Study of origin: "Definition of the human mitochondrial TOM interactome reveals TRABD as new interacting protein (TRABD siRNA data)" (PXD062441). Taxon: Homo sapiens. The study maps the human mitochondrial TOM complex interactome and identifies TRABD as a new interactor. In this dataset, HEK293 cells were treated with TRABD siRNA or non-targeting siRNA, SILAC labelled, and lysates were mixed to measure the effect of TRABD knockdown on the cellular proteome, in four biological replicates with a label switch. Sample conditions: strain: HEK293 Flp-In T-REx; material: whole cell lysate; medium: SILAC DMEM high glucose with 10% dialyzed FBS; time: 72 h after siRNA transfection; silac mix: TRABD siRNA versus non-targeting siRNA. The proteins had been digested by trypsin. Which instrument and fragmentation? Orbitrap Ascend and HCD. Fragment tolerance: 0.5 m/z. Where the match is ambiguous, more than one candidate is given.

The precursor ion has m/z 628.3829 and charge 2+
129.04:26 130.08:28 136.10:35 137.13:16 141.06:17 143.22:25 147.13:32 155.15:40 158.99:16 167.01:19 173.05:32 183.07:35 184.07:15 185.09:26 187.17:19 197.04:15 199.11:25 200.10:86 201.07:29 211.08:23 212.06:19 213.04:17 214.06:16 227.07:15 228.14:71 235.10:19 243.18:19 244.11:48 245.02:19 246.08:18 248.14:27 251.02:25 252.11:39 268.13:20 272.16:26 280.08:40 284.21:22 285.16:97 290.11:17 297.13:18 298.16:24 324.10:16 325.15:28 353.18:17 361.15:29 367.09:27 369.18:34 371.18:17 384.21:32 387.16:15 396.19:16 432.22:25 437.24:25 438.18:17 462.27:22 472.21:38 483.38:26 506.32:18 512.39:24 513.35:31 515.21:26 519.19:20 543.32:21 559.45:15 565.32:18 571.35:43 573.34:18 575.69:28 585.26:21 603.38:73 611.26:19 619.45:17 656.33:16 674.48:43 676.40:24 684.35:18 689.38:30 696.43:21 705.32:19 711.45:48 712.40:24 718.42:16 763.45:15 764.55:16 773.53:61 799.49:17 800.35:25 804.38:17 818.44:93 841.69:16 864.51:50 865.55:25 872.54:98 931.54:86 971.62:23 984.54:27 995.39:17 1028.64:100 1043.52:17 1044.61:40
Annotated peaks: {"155.15": "y1", "369.18": "y3", "506.32": "y4", "603.38": "y5", "674.48": "y6", "773.53": "y7", "872.54": "y8", "971.62": "y9", "1028.64": "y10", "571.35": "y11²⁺", "228.14": "b2", "285.16": "b3", "384.21": "b4", "483.38": "b5", "211.08": "b2-NH3", "565.32": "b6-NH3", "200.10": "a2", "268.13": "b3-NH3 or y2", "619.45": "p-H2O²⁺"}
Ranking:
1) NLGVVVAPHTLK(+8) - firm, 99%
Chemical formula: C51[13C]6H98N14[15N]2O15 | Precursor error: -2.2 ppm | Backbone bonds with an ion: 10 of 11 | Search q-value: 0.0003 | From protein: Large ribosomal subunit protein bL9m (MRPL9, Q9BYD2) | Location: 196-207 | Precursor neutral mass: 1254.751 Da